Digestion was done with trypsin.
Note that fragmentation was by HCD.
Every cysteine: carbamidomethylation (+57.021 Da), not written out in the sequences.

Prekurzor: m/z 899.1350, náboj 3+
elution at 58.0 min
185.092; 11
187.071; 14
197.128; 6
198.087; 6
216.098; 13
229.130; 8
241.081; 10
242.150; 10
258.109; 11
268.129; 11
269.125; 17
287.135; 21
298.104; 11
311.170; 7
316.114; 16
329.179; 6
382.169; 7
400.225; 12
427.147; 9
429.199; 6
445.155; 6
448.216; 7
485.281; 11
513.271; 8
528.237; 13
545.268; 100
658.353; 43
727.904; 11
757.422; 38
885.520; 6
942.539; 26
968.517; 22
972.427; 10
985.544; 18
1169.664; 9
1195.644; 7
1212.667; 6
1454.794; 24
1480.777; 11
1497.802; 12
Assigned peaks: no assignments
Ranked matches: no confident match